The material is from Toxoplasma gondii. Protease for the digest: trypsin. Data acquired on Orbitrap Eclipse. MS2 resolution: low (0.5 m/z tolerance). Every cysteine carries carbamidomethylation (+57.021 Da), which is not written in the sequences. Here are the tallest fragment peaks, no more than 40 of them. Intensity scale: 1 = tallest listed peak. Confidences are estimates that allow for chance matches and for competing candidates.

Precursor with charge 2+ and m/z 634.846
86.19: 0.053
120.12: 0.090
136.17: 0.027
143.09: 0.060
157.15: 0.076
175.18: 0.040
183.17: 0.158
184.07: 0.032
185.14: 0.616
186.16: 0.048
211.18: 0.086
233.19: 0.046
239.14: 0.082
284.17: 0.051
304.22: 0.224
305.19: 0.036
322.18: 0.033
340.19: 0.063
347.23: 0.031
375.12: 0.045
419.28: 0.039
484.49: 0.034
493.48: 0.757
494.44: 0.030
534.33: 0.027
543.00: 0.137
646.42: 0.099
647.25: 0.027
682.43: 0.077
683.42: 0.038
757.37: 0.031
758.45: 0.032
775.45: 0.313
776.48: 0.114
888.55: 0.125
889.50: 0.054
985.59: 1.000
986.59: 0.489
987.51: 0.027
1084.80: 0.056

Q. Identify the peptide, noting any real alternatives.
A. IAVPIENIDER
Estimated confidence: secure
Other candidates: nothing close

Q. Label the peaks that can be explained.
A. y1 = 175.18, b2 = 185.14, b3 = 284.17, y2 = 304.22, y3 = 419.28, y8++ = 493.48, b5 = 494.44, y9++ = 543.00, y5 = 646.42, y5 iso1 = 647.25, y6-H2O = 757.37, y6-NH3 = 758.45, y6 = 775.45, y6 iso1 = 776.48, y7 = 888.55, y7 iso1 = 889.50, y8 = 985.59, y8 iso1 = 986.59

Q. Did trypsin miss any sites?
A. None.

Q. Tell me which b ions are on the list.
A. b2, b3 and b5.

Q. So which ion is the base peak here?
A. m/z 985.59 is due to y8, that is, the last 8 residues (PIENIDER), charge 1+.